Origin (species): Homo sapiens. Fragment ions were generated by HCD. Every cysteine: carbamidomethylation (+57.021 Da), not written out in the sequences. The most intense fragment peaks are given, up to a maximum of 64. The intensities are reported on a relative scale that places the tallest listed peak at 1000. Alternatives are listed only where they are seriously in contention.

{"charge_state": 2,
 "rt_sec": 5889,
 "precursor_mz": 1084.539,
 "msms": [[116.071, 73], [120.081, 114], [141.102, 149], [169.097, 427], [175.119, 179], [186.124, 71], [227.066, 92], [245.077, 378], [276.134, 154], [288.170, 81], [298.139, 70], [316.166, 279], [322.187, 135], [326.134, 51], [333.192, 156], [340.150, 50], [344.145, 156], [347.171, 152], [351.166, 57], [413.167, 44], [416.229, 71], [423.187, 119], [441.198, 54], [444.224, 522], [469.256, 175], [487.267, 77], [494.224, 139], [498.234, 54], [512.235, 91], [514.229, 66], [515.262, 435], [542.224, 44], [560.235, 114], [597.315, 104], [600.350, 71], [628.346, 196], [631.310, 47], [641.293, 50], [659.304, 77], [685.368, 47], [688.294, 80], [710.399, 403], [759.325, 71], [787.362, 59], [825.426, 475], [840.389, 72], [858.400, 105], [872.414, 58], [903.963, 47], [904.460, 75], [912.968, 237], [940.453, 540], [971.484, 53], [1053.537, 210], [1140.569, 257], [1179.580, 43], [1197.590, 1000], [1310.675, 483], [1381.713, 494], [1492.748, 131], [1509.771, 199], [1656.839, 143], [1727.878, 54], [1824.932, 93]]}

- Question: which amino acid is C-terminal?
  It is arginine (R).

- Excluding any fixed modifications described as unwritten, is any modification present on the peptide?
  Yes, this peptide has deamidation on N13.

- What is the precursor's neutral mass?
  From (m/z − 1.00728) × 2 we get 2167.063 Da.

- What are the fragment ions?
  175.119: y1
322.187: y2
469.256: y3
597.315: y4
710.399: y5
825.426: y6
940.453: y7
1053.537: y8
1140.569: y9
1197.590: y10
1310.675: y11
1381.713: y12
1509.771: y13
1656.839: y14
1727.878: y15
1824.932: y16
912.968: y16²⁺
245.077: b2
344.145: b3
441.198: b4
512.235: b5
659.304: b6
787.362: b7
858.400: b8
971.484: b9
1179.580: y10-H2O
1492.748: y13-NH3
903.963: y16-H2O²⁺
904.460: y16-NH3²⁺
227.066: b2-H2O
326.134: b3-H2O
423.187: b4-H2O
494.224: b5-H2O
641.293: b6-H2O
840.389: b8-H2O
631.310: a6
141.102: PA-CO internal
169.097: PA internal
276.134: FQ internal
316.166: PAF internal
347.171: AFQ internal
444.224: PAFQ internal
515.262: PAFQA internal
628.346: PAFQAL internal
120.081: immonium F

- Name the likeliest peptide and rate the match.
  #1 EDVPAFQALGSLN[Deamidated]DLQFFR 99%

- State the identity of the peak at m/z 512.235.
  The peak at m/z 512.235 is b5: the first 5 residues (EDVPA), charge 1+.